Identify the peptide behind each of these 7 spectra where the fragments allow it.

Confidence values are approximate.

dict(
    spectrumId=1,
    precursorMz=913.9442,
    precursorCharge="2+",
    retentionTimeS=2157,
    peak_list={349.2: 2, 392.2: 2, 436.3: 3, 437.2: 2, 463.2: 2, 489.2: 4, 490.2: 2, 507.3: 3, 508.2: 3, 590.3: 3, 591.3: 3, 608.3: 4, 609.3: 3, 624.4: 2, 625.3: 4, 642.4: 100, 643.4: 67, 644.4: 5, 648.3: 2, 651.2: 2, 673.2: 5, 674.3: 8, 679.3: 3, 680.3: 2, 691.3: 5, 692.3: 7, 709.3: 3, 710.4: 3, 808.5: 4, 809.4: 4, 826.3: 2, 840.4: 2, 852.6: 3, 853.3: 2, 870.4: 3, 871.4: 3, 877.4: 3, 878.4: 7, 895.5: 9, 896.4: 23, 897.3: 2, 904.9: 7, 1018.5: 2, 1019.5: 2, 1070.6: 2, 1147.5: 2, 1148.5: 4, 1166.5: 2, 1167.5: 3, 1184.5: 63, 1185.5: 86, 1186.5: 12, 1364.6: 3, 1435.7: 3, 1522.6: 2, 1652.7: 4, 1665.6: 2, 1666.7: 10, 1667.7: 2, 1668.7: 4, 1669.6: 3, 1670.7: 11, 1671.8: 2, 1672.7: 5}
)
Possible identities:
1) [TMTpro]-SASEESSSDPQLER isolated at M+1 [0.99]
Formula: C67[13C]7H121N19[15N]2O32 | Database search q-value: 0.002 | Precursor neutral mass: 1825.874 Da (M+1 peak)
Fragment annotation:
625.3  y(5)-NH3
642.4  y(5)
679.3  b(4)
680.3  b(4) 13C
808.5  b(5)
826.3  y(7)-H2O
877.4  b(6)-H2O
895.5  b(6)
1018.5  y(9)
1019.5  y(9) 13C
1147.5  y(10)
1166.5  b(9)-H2O
1184.5  b(9)

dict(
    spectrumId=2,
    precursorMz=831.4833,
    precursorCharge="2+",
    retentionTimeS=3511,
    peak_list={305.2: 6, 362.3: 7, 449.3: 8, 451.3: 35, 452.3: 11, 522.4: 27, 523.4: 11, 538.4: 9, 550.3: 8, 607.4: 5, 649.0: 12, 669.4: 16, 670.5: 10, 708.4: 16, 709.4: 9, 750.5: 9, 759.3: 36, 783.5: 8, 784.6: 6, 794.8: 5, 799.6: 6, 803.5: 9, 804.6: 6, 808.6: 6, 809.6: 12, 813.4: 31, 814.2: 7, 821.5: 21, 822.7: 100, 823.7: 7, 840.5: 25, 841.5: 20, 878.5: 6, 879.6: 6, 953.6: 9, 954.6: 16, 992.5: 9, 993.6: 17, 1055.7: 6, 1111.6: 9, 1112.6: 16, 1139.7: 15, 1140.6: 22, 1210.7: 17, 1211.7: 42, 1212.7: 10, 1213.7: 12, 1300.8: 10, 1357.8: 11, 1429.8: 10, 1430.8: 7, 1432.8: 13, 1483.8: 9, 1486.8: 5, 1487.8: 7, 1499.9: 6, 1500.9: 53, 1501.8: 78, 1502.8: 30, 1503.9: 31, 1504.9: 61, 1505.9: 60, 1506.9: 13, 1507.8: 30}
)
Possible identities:
1) [TMTpro]-GSTGTLGNFAK[TMTpro] isolated at M+1 [0.90]
2) [TMTpro]-GSTGTLGN[Deamidated]FAK[TMTpro] [0.05]
Deamidation and a 13C precursor both add about 1 Da.
Formula: C61[13C]14H123N15[15N]4O22 | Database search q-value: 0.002 | Protein's organism: Drosophila melanogaster | Precursor neutral mass: 1660.952 Da (M+1 peak)
Fragment annotation, assuming the first:
362.3  b(1)
449.3  b(2)
451.3  y(1)
452.3  y(1) 13C
522.4  y(2) or a(3)
550.3  b(3)
607.4  b(4)
669.4  y(3)
708.4  b(5)
709.4  b(5) 13C
783.5  y(4)
803.5  b(6)-H2O
804.6  b(6)-H2O 13C
821.5  b(6)
840.5  y(5)
878.5  b(7)
953.6  y(6)
992.5  b(8)
1111.6  y(8)
1139.7  b(9)
1210.7  b(10)
1212.7  y(9)

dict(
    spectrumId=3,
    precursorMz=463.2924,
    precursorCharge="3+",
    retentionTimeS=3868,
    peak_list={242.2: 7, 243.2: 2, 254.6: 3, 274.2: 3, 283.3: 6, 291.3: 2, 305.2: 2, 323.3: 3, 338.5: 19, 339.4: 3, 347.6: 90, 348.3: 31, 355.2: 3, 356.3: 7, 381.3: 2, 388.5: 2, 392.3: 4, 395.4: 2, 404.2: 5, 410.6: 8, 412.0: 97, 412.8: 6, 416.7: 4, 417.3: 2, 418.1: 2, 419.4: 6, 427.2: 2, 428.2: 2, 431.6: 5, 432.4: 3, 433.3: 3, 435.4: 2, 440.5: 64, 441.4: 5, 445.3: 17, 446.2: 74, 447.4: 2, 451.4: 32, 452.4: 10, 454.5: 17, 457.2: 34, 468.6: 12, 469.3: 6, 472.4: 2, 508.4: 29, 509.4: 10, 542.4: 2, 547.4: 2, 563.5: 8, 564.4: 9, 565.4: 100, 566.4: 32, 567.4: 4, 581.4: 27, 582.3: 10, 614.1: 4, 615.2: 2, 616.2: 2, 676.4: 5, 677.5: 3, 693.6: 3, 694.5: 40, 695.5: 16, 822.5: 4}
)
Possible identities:
1) [TMTpro]-YLLQGGK[TMTpro] isolated at M+1 [0.99]
Formula: C52[13C]14H109N11[15N]4O16 | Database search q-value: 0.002 | Protein's organism: Drosophila melanogaster | Precursor neutral mass: 1386.855 Da (M+1 peak)
Fragment annotation:
347.6  y(4)++
412.0  b(4)++
440.5  b(5)++
451.4  y(1)
452.4  y(1) 13C
457.2  precursor-H2O+++
508.4  y(2)
509.4  y(2) 13C
547.4  y(3)-H2O
564.4  b(2)-NH3
565.4  y(3)
566.4  y(3) 13C
581.4  b(2)
582.3  b(2) 13C
693.6  y(4)
694.5  b(3)
695.5  b(3) 13C
822.5  b(4)

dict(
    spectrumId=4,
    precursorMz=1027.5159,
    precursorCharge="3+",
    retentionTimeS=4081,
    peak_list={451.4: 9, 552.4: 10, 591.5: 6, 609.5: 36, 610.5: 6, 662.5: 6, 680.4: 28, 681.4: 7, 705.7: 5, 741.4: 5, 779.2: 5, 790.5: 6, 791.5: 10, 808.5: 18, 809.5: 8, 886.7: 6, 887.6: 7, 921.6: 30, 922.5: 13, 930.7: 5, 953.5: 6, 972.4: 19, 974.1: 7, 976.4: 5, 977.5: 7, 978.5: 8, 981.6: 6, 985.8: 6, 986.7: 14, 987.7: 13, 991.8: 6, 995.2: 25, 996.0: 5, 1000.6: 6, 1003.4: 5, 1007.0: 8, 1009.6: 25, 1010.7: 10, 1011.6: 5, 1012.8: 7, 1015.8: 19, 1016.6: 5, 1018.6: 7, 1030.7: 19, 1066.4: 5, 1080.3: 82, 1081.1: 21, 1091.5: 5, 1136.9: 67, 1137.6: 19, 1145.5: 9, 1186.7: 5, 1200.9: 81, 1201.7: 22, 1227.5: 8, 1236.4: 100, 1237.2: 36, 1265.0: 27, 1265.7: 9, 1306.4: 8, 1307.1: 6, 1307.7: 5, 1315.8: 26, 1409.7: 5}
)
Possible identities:
1) [TMTpro]-SVHGEYTDTDFSESEAVLQAGTK[TMTpro] isolated at M+1 [0.98]
Formula: C121[13C]14H209N29[15N]4O48 | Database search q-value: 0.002 | Precursor neutral mass: 3079.526 Da (M+1 peak)
Fragment annotation:
451.4  y(1)
552.4  y(2)
591.5  y(3)-H2O
609.5  y(3)
610.5  y(3) 13C
662.5  y(4)-H2O
680.4  y(4)
681.4  y(4) 13C
790.5  y(5)-H2O
791.5  y(5)-NH3
808.5  y(5)
809.5  y(5) 13C
921.6  y(6)
922.5  y(6) 13C
977.5  b(6)
995.2  b(15)++
1030.7  b(16)++
1080.3  b(17)++
1136.9  b(18)++
1200.9  b(19)++
1236.4  b(20)++
1265.0  b(21)++
1306.4  b(22)-H2O++
1307.7  y(10)
1409.7  b(10)

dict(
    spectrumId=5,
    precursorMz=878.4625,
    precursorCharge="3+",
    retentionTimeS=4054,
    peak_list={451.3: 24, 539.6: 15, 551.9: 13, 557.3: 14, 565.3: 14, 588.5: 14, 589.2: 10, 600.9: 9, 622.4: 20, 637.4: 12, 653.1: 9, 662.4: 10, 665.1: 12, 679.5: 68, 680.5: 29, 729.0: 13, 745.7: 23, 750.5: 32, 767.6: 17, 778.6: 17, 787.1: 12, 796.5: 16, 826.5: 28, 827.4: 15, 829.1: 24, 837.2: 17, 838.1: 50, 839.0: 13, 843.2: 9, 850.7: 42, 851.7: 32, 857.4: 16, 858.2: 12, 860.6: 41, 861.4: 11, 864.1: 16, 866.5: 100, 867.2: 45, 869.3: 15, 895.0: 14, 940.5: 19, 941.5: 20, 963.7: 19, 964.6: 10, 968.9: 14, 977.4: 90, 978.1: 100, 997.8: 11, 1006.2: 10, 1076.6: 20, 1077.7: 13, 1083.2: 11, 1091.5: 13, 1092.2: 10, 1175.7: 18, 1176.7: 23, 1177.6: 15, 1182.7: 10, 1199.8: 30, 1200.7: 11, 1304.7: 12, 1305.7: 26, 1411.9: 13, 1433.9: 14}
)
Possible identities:
1) [TMTpro]-VDMQGQIVEQGTTN[Deamidated]FGGNK[TMTpro] isolated at M+1 [0.30]
2) [TMTpro]-VDMQGQIVEQ[Deamidated]GTTNFGGNK[TMTpro] isolated at M+1 [0.25]
3) [TMTpro]-VDMQGQ[Deamidated]IVEQGTTNFGGNK[TMTpro] isolated at M+1 [0.20]
4) [TMTpro]-VDMQ[Deamidated]GQIVEQGTTNFGGNK[TMTpro] isolated at M+1 [0.10]
5) other [0.15]
Protein's organism: Drosophila melanogaster | Precursor neutral mass: 2632.366 Da (M+1 peak)
Fragment annotation, assuming the first:
451.3  y(1)
565.3  y(2)
600.9  y(9)++
622.4  y(3)
653.1  b(9)++
662.4  y(4)-NH3
665.1  y(10)++
679.5  y(4)
680.5  y(4) 13C
745.7  b(11)++
750.5  a(4)
787.1  b(12)-H2O++
826.5  y(5)
827.4  y(5) 13C
895.0  b(14)-H2O++
941.5  y(6)
963.7  b(6)
964.6  b(6) 13C
977.4  b(15)++
1006.2  b(16)++
1076.6  b(7)
1077.7  b(7) 13C
1091.5  b(18)++
1175.7  b(8)
1182.7  y(9)-H2O
1304.7  b(9)

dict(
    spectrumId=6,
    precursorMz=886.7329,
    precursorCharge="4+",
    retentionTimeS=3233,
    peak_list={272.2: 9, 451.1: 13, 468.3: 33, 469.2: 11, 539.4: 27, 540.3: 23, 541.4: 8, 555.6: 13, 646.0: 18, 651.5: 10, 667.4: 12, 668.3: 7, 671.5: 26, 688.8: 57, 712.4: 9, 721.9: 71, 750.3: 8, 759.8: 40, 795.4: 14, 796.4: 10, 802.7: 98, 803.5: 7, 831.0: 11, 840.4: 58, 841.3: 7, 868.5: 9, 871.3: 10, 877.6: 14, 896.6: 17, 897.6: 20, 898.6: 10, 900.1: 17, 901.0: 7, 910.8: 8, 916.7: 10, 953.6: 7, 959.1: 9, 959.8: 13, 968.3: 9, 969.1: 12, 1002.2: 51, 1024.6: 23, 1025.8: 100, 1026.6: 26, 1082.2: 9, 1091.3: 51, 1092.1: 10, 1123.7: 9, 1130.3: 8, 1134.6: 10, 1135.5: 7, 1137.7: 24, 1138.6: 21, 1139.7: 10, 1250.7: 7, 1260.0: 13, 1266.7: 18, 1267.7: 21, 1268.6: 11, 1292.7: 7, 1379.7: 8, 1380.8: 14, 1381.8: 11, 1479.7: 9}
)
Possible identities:
1) [TMTpro]-K[TMTpro]YPQSEPETEHQVIEIQTQQAPVPR isolated at M+3 [0.60]
2) [TMTpro]-K[TMTpro]YPQSEPETEHQ[Deamidated]VIEIQTQQAPVPR isolated at M+2 [0.15]
3) [TMTpro]-K[TMTpro]YPQ[Deamidated]SEPETEHQVIEIQTQQAPVPR isolated at M+2 [0.10]
4) [TMTpro]-K[TMTpro]YPQSEPETEHQVIEIQ[Deamidated]TQQAPVPR isolated at M+2 [0.05]
Deamidation and a 13C precursor both add about 1 Da.
Precursor neutral mass: 3542.902 Da (M+3 peak)
Fragment annotation, assuming the first:
272.2  y(2)
451.1  b(2)++
468.3  y(4)
469.2  y(4) 13C
539.4  y(5)
667.4  y(6)
668.3  y(6) 13C
671.5  b(6)++
688.8  b(12)+++
795.4  y(7)
896.6  y(8)
959.1  b(19)+++ or b(11)-H2O++
968.3  b(11)++
1024.6  y(9)
1137.7  y(10)
1138.6  y(10) 13C
1266.7  y(11)
1379.7  y(12)

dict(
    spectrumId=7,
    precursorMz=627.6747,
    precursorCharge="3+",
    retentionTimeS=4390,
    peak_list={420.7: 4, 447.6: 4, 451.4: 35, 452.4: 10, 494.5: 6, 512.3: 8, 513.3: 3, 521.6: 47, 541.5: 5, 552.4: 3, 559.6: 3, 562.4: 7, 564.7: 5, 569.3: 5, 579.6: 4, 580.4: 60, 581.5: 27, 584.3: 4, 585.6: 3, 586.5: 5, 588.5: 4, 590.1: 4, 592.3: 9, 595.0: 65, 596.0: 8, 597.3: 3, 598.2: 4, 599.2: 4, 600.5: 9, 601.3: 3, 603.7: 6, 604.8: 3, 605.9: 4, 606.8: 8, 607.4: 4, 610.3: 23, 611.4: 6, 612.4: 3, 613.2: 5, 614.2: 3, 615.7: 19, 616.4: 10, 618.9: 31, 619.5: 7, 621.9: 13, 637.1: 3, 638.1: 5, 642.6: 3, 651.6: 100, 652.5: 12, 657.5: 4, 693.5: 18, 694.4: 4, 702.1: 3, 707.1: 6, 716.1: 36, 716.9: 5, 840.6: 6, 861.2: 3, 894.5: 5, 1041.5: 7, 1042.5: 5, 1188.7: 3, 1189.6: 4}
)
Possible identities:
1) [TMTpro]-AAFGN[Deamidated]GAM[Oxidation]FIEK[TMTpro] [0.60]
2) other [0.40]
Precursor neutral mass: 1880.002 Da
Fragment annotation:
451.4  y(1)
452.4  y(1) 13C
512.3  b(8)-H2O++
521.6  b(8)++
562.4  y(2)-H2O
580.4  y(2)
581.5  y(2) 13C
595.0  b(9)++
606.8  y(8)-H2O++
615.7  y(8)++
621.9  precursor-H2O+++
651.6  b(10)++
693.5  y(3)
694.4  y(3) 13C
716.1  b(11)++
840.6  y(4)
894.5  b(7)
1041.5  b(8)
1042.5  b(8) 13C
1188.7  b(9)

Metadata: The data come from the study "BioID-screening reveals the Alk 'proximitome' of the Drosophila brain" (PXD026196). The biological source of the sample is Drosophila melanogaster. Streptavidin pull-down of biotinylated proteins from larval brains, on-bead LysC/trypsin digestion, TMTpro labelling, high-pH reversed-phase fractionation; nanoLC C18 on Orbitrap Fusion Lumos, data-dependent SPS-MS3 reporter quantitation. Sample details: material: larval brain; extract: streptavidin pull-down of biotinylated proteins. The digestion used trypsin. The fragmentation method was CID, and the measurements were made on Orbitrap Fusion Lumos. Fragment masses are of low resolution, good to about 0.5 m/z.